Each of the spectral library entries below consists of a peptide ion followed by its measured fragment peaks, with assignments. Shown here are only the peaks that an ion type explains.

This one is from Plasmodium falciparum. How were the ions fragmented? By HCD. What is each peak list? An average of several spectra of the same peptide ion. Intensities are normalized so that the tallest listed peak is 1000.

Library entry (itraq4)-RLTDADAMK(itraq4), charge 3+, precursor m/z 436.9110
(145.107 95) <intact tag>
(151.108 55) <b1++>
(249.170 101) <b3-H2O++>
(258.173 68) <b3++>
(291.215 1000) <y1>
(306.683 50) <b4-H2O++>
(315.688 628) <b4++>
(351.207 86) <b5++>
(397.269 57) <b2-NH3>
(399.715 43) <b6-H2O++>
(408.720 746) <b6++>
(422.256 886) <y2>
(430.908 42) <prec-H2O+++>
(444.239 71) <b7++>
(487.349 44) <a3>
(493.293 625) <y3>
(497.333 62) <b3-H2O>
(498.314 56) <b3-NH3>
(515.343 86) <b3>
(608.320 203) <y4>
(613.342 252) <b4-NH3>
(630.369 522) <b4>
(679.356 129) <y5>
(684.380 48) <b5-NH3>
(701.407 135) <b5>
(799.408 61) <b6-NH3>
(816.434 390) <b6>
(887.471 70) <b7>
Estimated probability: 99%

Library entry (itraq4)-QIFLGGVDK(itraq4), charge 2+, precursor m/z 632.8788
(145.107 183) <intact tag>
(245.173 46) <a1>
(273.167 219) <b1>
(291.215 1000) <y1>
(386.251 123) <b2>
(406.242 188) <y2>
(533.320 375) <b3>
(562.332 182) <y4>
(618.410 65) <a4>
(619.353 772) <y5>
(623.871 110) <prec-H2O++>
(624.367 336) <prec-NH3++>
(646.405 140) <b4>
(703.424 55) <b5>
(732.438 373) <y6>
(879.506 320) <y7>
(974.543 86) <b8>
(992.591 147) <y8>
Estimated probability: 99%

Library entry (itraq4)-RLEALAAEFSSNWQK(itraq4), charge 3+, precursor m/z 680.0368
(145.108 213) <intact tag>
(159.092 144) <Imm-W>
(291.215 1000) <y1>
(307.691 50) <b4++>
(364.233 144) <b5++>
(399.752 409) <b6++>
(401.265 109) <y2-H2O>
(402.247 350) <y2-NH3>
(419.274 186) <y2>
(435.271 248) <b7++>
(499.791 427) <b8++>
(543.339 76) <b3>
(573.327 107) <b9++>
(605.356 299) <y3>
(607.835 85) <b10-H2O++>
(614.375 158) <b4>
(717.387 54) <b12++>
(719.398 158) <y4>
(727.459 193) <b5>
(770.503 61) <a6>
(798.497 346) <b6>
(806.430 213) <y5>
(841.545 81) <a7>
(869.537 268) <b7>
(893.459 281) <y6>
(970.582 140) <a8>
(998.576 473) <b8>
Estimated probability: 99%

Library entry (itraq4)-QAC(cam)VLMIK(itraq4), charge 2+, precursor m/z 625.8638
(145.109 251) <intact tag>
(273.168 60) <b1>
(291.215 1000) <y1>
(404.299 470) <y2>
(476.240 80) <a3>
(504.234 142) <b3>
(535.339 417) <y3>
(575.309 100) <a4>
(603.303 260) <b4>
(617.351 635) <prec-NH3++>
(648.423 370) <y4>
(699.357 44) <b5-NH3>
(716.387 277) <b5>
(747.489 99) <y5>
(847.429 141) <b6>
(907.523 96) <y6>
(942.510 107) <b7-H2O>
(960.516 57) <b7>
(978.561 161) <y7>
Estimated probability: 99%